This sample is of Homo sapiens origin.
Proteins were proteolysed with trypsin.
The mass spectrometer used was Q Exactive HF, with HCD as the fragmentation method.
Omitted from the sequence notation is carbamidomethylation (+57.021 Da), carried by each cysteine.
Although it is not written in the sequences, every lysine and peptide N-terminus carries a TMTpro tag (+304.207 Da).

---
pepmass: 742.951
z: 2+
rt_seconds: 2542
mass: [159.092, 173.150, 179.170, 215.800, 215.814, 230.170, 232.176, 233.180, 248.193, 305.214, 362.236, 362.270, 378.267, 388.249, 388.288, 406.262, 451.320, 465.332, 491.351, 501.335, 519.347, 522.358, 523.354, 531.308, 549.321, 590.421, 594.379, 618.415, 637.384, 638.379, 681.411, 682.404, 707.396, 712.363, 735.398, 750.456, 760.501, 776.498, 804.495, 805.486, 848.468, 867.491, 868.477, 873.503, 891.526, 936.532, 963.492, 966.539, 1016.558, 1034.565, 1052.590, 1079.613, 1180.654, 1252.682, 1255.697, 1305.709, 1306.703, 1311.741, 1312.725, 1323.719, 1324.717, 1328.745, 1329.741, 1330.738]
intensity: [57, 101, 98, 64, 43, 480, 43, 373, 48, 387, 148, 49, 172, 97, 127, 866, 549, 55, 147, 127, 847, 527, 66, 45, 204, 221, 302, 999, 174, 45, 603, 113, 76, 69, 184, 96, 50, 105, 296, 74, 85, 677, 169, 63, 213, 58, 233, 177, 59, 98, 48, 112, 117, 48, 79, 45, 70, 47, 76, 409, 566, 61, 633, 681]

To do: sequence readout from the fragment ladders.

Neutral mass 1483.887 Da (precursor m/z 742.951, 2+).

y ladder, starting at 19.018 for water plus a proton, read from the C-terminus:
y1 451.320: +432.302 = K(+304.21)
y2 594.379: +143.059 = E(+14.02)
y3 681.411: +87.032 = S
y4 867.491: +186.080 = W
Subtracting the last y ion from MH+: 617.40 = a gap that this step does not resolve

Reading the b ions from the N-terminus, with a proton (1.007) as the start:
b1 406.262: +405.255 = T with the terminal +304.21
b2 519.347: +113.085 = L/I
b3 618.415: +99.068 = V
b4 804.495: +186.080 = W
b5 891.526: +87.031 = S
What remains between the final b ion and the whole peptide (MH+, less water)? 575.36 = a gap that this step does not resolve

Calculated mass 1483.890 Da; matched peptide TLVWSE(+14.02)K. The masses do not tell L from I, so that choice is not read from the ladders.

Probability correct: 0.90
Assignments:
m/z 159.092: imm. W
m/z 305.214: intact tag
m/z 378.267: a1
m/z 406.262: b1
m/z 451.320: y1
m/z 491.351: a2
m/z 501.335: b2-H2O
m/z 519.347: b2
m/z 590.421: a3
m/z 594.379: y2
m/z 618.415: b3
m/z 681.411: y3
m/z 776.498: a4
m/z 804.495: b4
m/z 867.491: y4
m/z 891.526: b5